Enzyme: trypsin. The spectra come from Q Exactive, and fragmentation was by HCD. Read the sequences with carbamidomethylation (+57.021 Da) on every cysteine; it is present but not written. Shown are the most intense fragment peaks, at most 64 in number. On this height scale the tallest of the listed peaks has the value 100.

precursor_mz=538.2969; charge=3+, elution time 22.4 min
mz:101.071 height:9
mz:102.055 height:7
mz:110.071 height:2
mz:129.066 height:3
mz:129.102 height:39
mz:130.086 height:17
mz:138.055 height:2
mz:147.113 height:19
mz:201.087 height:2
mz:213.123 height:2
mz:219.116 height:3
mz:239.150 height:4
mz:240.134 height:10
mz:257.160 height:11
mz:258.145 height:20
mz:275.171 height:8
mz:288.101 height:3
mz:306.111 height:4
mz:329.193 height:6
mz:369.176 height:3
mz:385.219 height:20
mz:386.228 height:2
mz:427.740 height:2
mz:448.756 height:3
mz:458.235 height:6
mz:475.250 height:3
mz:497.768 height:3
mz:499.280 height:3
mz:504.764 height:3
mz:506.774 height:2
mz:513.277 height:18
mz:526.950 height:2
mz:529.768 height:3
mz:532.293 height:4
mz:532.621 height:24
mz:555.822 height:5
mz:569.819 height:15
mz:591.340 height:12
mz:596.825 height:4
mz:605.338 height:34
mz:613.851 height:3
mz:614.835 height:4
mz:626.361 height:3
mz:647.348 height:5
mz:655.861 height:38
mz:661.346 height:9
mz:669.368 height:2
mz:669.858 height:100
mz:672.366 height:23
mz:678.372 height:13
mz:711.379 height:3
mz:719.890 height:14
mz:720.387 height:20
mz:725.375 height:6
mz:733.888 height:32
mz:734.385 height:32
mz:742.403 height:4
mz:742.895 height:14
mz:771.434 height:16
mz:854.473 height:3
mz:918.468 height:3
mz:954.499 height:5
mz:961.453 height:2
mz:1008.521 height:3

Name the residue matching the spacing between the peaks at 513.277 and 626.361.
A residue mass of 113.084, that of leucine or isoleucine (L/I), matches the observed gap of 113.084.

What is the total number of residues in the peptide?
13 residues.

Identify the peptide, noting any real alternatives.
RIDQLNRELAEQK [confident, 99%]

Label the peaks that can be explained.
{"147.11": "y1", "275.17": "y2", "475.25": "y4", "614.84": "y10²⁺", "385.22": "b3", "513.28": "b4", "626.36": "b5", "448.76": "b7²⁺", "569.82": "b9²⁺", "605.34": "b10²⁺", "669.86": "b11²⁺", "733.89": "b12²⁺", "129.10": "y1-H2O", "130.09": "y1-NH3", "257.16": "y2-H2O", "258.15": "y2-NH3", "719.89": "y12-H2O²⁺", "1008.52": "b8-NH3", "504.76": "b8-NH3²⁺", "596.83": "b10-NH3²⁺", "661.35": "b11-NH3²⁺", "725.38": "b12-NH3²⁺", "532.29": "p-H2O³⁺", "532.62": "p-NH3³⁺", "201.09": "AE internal", "101.07": "imm. Q", "102.06": "imm. E", "720.39": "y12-H2O²⁺ M+1", "734.39": "b12²⁺ M+1"}

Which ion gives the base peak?
The signal at m/z 669.858 corresponds to b11²⁺, namely the first 11 residues (RIDQLNRELAE), charge 2+.

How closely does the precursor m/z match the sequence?
Calculated m/z 538.2970 implies an error of -0.2 ppm.

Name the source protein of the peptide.
MICOS complex subunit MIC60 (IMMT, Q16891), residues 411 to 423.

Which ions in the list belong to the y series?
y1, y2, y4 and y10.